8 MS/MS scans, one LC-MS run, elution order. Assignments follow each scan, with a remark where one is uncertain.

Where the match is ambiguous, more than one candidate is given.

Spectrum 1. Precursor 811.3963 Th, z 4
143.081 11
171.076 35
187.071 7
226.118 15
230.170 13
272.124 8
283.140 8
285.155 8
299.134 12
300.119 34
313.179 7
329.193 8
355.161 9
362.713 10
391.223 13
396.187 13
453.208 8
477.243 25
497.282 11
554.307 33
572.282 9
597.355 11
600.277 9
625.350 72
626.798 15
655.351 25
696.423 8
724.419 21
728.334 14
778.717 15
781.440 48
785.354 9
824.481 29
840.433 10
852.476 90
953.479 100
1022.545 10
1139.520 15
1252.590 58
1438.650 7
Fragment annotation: y3+ +GPR 329.193, y5+ +PA 497.282, y7+ +TG 655.351, y9+ +GQ 840.433, y10+ +P(ox) 953.479, y10++ 477.243, y13+ +P(ox)GE 1252.590, y13++ 626.798, y15+ +GE 1438.650, y24++ 1139.520, b5+ 625.350, b6+ +V 724.419, b7+ +G 781.440, b8+ +A 852.476, b10+ +P(ox)G 1022.545, a5+ 597.355, a6+ 696.423, a8+ 824.481, internal-P(ox)G-CO 143.081, internal-P(ox)G 171.076, internal-GE 187.071, internal-PQ 226.118, internal-GPQ 283.140, internal-GAVG 285.155, internal-P(ox)GQ 299.134, internal-GEP(ox) 300.119, internal-PAGE 355.161, internal-P(ox)GPQ 396.187, internal-P(ox)GPQG 453.208, internal-P(ox)GPQGF 600.277, cleaved tag 230.170
Proposed sequence: (tmt)-GPP(ox)GAVGAP(ox)GPQGFQGPAGEP(ox)GEP(ox)GQTGPAGPR
Confidence in the match: 35%

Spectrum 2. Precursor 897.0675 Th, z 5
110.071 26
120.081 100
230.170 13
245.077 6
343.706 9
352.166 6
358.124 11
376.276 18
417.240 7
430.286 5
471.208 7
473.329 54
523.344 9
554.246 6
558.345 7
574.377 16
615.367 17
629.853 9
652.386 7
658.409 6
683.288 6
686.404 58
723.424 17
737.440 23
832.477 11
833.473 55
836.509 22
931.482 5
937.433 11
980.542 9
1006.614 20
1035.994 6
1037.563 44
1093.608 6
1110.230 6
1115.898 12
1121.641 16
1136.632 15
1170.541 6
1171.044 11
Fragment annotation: y1+ +K(tmt) 376.276, y2+ +P 473.329, y3+ +T 574.377, y4+ +Y 737.440, y5+ +V 836.509, y7+ +GI 1006.614, y8+ +N(deam) 1121.641, y9++ +H 629.853, y25+++ 1115.898, b2+ +(tmt)-TV 430.286, b3+ +Q 558.345, b4+ +G 615.367, b5+ +A 686.404, b6+ +F 833.473, b7+ +F 980.542, b8+ +G 1037.563, b9+ +V 1136.632, a5+ 658.409, internal-ED 245.077, internal-FFG 352.166, internal-PVYK(tmt)D 832.477, imm H 110.071, imm F 120.081, cleaved tag 230.170
Proposed sequence: (tmt)-TVQGAFFGVPVYK(tmt)DHENC(cam)ISGEDITHN(deam)GIVYTPK(tmt)
Confidence in the match: 90%
Error: +0.7 ppm | Intensity explained: 81% | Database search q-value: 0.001 | Species: Mus musculus

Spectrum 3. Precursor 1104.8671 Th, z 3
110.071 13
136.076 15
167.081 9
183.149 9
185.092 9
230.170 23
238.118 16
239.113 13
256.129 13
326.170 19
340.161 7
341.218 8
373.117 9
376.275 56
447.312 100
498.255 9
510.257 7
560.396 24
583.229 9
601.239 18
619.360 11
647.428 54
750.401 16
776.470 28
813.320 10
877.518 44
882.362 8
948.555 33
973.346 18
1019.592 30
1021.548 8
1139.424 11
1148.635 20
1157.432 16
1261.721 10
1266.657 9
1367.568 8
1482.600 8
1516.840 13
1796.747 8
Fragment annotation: y1+ +K(tmt) 376.275, y2+ +A 447.312, y3+ +L 560.396, y4+ +S 647.428, y5+ +E 776.470, y6+ +T 877.518, y7+ +A 948.555, y8+ +A 1019.592, y9+ +E 1148.635, y10+ +L 1261.721, y13+ +PSA 1516.840, b2+ +TH 239.113, b3+ +T 340.161, b5+ +TC(cam) 601.239, b7+ +PD 813.320, b8+ +C(cam) 973.346, b10+ +PS 1157.432, b12+ +PI 1367.568, b13+ +D 1482.600, b16+ +LSN 1796.747, y18-NH3++ 1021.548, b5-H2O+ 583.229, b10-H2O+ 1139.424, internal-PS-H2O 167.081, internal-PS 185.092, internal-PSA-H2O 238.118, internal-PSA 256.129, internal-PID 326.170, internal-C(cam)PD 373.117, internal-PSALE 498.255, internal-PSPID 510.257, imm H 110.071, cleaved tag 230.170
Proposed sequence: THTTC(cam)PDC(cam)PSPIDLSNPSALEAATESLAK(tmt)
Confidence in the match: 99%
Error: -1.7 ppm | Intensity explained: 90% | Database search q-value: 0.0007 | Species: Mus musculus

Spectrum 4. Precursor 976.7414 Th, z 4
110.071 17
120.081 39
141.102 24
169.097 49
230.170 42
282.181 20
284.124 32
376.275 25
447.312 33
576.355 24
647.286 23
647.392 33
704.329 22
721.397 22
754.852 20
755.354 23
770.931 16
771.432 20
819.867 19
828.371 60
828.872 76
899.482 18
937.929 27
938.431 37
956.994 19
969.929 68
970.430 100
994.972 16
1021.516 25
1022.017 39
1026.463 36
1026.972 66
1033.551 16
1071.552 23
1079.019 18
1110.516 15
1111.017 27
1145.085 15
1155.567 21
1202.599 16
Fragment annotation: b9+ 1033.551, cleaved tag 230.170
Proposed sequence: (tmt)-VVYGGGAAEISC(cam)ALAVSQEADK(tmt)C(cam)PTLEQYAMR via the M+1 peak
Confidence in the match: 45%
Alternative assignments: (tmt)-VVYGGGAAEISC(cam)ALAVSQEADK(tmt)C(cam)PTLEQ(deam)YAMR (prob. 5%); (tmt)-VVYGGGAAEISC(cam)ALAVSQ(deam)EADK(tmt)C(cam)PTLEQYAMR (prob. 5%)

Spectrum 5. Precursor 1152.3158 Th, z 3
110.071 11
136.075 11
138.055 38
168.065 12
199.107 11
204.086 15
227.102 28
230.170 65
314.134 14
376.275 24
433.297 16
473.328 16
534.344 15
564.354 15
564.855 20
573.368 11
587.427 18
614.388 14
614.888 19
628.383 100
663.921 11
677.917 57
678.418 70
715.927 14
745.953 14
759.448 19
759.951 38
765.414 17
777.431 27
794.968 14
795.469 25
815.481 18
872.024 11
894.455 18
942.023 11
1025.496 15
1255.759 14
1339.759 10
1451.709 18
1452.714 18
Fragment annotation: y1+ +K(tmt) 376.275, y5+ 777.431, y12++ 942.023, cleaved tag 230.170
Proposed sequence: (tmt)-LSVVDQEK(tmt)VDK(tmt)FMIELDGTENK(tmt) via the M+1 peak
Confidence in the match: 60%

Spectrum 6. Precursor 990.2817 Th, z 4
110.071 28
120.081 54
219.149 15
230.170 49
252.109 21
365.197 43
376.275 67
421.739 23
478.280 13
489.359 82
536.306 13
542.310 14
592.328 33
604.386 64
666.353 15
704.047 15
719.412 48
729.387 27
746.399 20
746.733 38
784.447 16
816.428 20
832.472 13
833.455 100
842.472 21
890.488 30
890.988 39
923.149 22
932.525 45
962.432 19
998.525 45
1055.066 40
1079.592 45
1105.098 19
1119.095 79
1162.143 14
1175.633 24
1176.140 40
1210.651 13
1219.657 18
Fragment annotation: y1+ +K(tmt) 376.275, y2+ +L 489.359, y3+ +D 604.386, y4+ +N(deam) 719.412, y5+ +N 833.455, y6+ +V 932.525, y7+ +F 1079.592, b3+ +(tmt)-SFQ 592.328, b4+ +H 729.387, b4++ 365.197, b5+ +L 842.472, b5++ 421.739, b6++ +L 478.280, b7++ +Q 542.310, b11++ 784.447, b13++ +PD 890.488, b15++ +SE 998.525, b16++ +L 1055.066, b17++ +Q 1119.095, b17+++ 746.399, b18++ +L 1175.633, y5-NH3+ 816.428, b19-NH3++ 1210.651, imm H 110.071, imm F 120.081, cleaved tag 230.170, b17+++ isotope 746.733, b13++ isotope 890.988, b18++ isotope 1176.140
Proposed sequence: (tmt)-SFQHLLQTLNRPDSELQLSTGNGLFVNN(deam)DLK(tmt)
Confidence in the match: 98%
Error: -0.6 ppm | Intensity explained: 86% | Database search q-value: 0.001

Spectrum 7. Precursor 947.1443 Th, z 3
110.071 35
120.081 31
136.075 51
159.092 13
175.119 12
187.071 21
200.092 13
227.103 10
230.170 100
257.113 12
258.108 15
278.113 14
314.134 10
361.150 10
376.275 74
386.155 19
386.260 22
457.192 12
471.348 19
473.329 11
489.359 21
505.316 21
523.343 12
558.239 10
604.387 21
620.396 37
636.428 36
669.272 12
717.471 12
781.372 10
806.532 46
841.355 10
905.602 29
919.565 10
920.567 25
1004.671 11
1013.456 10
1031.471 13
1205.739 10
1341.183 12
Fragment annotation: y1+ +K(tmt) 376.275, y2+ +F 523.343, y3+ +P 620.396, b5+ 781.372, b7+ +YS 1031.471, b7-H2O+ 1013.456, imm F 120.081, imm Y 136.075, cleaved tag 230.170
Proposed sequence: (tmt)-GYEAMYSLLGNAN(deam)GAVC(cam)AFPFK(tmt)
Confidence in the match: 50%
Alternative assignments: (tmt)-GYEAMYSLLGN(deam)ANGAVC(cam)AFPFK(tmt) (prob. 10%)

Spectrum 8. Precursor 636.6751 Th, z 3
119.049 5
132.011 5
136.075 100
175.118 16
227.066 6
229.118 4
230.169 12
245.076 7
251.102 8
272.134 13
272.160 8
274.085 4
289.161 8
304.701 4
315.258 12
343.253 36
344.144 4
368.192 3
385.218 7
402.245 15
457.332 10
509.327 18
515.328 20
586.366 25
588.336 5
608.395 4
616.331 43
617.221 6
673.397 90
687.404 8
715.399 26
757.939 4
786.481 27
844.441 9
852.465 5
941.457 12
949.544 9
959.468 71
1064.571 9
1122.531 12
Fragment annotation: y1+ +R 175.118, y2+ +N 289.161, y3+ +L 402.245, y4+ +I 515.328, y5+ +A 586.366, y6+ +S 673.397, y7+ +L 786.481, y8+ +Y 949.544, y9+ +D 1064.571, b1+ +(tmt)-L 343.253, b3+ +P(ox)C(cam) 616.331, b4+ +V 715.399, b5+ +E 844.441, b6+ +D 959.468, b7+ +Y 1122.531, y2-NH3+ 272.134, y3-NH3+ 385.218, b6-H2O+ 941.457, a1+ 315.258, a3+ 588.336, a4+ 687.404, internal-ED-H2O 227.066, internal-VE 229.118, internal-ED 245.076, internal-LSA 272.160, internal-P(ox)C(cam) 274.085, internal-VED 344.144, internal-P(ox)C(cam)VED 617.221, imm Y 136.075, cleaved tag 230.169
Proposed sequence: (tmt)-LP(ox)C(cam)VEDYLSAILNR
Confidence in the match: 90%
Error: +0.5 ppm | Intensity explained: 91% | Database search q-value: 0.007 | Species: Mus musculus

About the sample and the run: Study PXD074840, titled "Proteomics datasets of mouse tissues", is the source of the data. The sample material stems from Mus musculus. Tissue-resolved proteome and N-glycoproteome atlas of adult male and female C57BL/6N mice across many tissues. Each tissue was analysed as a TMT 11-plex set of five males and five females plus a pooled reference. Conditions of this sample: strain: C57BL/6N; sex: male and female mixed in TMT set. The peptides come from proteins digested with trypsin. Mass spectrometer: Orbitrap Exploris 240. Fragmentation method: HCD.